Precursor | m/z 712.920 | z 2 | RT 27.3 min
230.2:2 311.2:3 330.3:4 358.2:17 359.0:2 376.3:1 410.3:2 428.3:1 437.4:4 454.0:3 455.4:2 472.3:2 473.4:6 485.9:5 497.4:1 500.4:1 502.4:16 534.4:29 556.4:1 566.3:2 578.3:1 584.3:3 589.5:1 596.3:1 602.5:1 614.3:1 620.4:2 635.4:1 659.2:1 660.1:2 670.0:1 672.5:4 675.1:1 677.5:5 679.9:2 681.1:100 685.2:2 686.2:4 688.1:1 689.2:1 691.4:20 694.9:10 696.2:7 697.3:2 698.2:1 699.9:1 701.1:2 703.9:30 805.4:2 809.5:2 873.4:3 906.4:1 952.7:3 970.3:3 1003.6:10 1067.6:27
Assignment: [+229.1629]-QPPPGVM[+15.9949]PK[+229.1629]
Probability: 0.99
Modified residues: a TMT 6/10/11-plex tag on the N-terminus, oxidation on M7 and a TMT 6/10/11-plex tag on K9
Formula: C59[13C]8H111N13[15N]2O16S
Theoretical neutral mass: 1423.8263 Da
Intensity explained: 33%
Species: Homo sapiens
Stretches of unproven order: P4-M7, P8-K9
Interpreted peaks:
| m/z | ion |
|---|---|
| 703.9 | p-H2O 2+ |
| 534.4 | b(3)-H2O or y(8) 2+ |
| 1067.6 | y(8) |
| 358.2 | b(1) |
| 473.4 | y(2) |
| 485.9 | y(7) 2+ |
| 330.3 | a(1) |
| 873.4 | y(6) |

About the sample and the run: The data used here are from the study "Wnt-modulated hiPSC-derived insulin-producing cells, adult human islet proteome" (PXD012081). The sample originates from Homo sapiens. The sample: run type: fraction series; material: hiPSC-derived pancreatic endocrine cells and adult pancreatic islets (mixed in TMT pool); extract: basic pH reversed-phase peptide fraction. Peptides were generated by digestion with trypsin. Note that the data were acquired on Orbitrap Fusion with CID fragmentation. Low-resolution MS/MS; allow 0.5 m/z on fragment masses.